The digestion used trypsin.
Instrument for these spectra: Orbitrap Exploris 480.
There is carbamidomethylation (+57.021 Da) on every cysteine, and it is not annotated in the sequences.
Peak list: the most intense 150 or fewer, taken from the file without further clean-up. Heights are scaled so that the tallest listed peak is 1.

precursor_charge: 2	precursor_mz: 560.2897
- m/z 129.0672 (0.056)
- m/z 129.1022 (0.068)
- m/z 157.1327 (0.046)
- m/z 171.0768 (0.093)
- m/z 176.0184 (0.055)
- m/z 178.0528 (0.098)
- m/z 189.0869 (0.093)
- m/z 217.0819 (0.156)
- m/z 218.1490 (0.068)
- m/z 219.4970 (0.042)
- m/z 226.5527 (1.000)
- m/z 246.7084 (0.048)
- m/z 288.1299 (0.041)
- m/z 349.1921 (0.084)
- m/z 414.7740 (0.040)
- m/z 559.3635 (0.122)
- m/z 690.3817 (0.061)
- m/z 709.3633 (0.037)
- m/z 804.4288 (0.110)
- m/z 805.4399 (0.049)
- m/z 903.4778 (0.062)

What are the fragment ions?
y2 +AK = 218.1490 | y3 +M = 349.1921 | y6 +ELV = 690.3817 | y7 +N = 804.4288 | b2 +TD = 217.0819 | y1-18 = 129.1022 | a2 = 189.0869

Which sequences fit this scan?
1. TDVNELVMAK (confident, 99%)

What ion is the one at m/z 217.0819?
The ion observed at m/z 217.0819 is b2. It represents the first 2 residues (TD), charge 1+.

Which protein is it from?
Sugar ABC transporter substrate-binding protein (JM64_02025, A0A172T1T5, Fervidobacterium pennivorans), residues 325 to 334.